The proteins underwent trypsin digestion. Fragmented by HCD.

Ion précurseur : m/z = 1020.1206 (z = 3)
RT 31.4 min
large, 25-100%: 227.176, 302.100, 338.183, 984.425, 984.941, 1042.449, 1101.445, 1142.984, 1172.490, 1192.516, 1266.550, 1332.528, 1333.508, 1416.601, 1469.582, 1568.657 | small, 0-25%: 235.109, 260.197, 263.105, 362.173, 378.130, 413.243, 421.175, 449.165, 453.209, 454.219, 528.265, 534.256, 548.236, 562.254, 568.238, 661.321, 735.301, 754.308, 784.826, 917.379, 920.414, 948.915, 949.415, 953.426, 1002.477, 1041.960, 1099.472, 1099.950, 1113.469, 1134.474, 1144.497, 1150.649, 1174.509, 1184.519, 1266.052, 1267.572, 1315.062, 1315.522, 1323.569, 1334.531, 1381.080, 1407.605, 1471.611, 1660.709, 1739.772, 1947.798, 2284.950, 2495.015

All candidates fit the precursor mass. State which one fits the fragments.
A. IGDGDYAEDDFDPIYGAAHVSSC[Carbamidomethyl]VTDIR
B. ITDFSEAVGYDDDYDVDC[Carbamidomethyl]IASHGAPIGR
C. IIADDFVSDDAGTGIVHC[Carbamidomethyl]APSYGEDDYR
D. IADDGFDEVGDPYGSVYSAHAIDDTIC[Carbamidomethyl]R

C, that is, IIADDFVSDDAGTGIVHC[Carbamidomethyl]APSYGEDDYR.

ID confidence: 99%
Fragment assignments: 338.18 y_2, 453.21 y_3, 568.24 y_4, 754.31 y_6, 917.38 y_7, 1101.45 y_9, 1172.49 y_10, 1332.53 y_11, 1469.58 y_12, 735.30 y_12^2, 1568.66 y_13, 784.83 y_13^2, 920.41 y_16^2, 948.92 y_17^2, 984.43 y_18^2, 1041.96 y_19^2, 1099.47 y_20^2, 2284.95 y_21, 1142.98 y_21^2, 1192.52 y_22^2, 1266.05 y_23^2, 1323.57 y_24^2, 1381.08 y_25^2, 1416.60 y_26^2, 227.18 b_2, 413.24 b_4, 528.27 b_5, 1315.52 y_11-NH3, 1134.47 y_21-NH3^2, 1315.06 y_24-NH3^2, 1407.61 y_26-H2O^2, 235.11 internal-DF-CO, 263.11 internal-DF, 302.10 internal-ADD, 362.17 internal-DFV, 378.13 internal-DDF, 949.42 y_17^2 13C, 1266.55 y_23^2 13C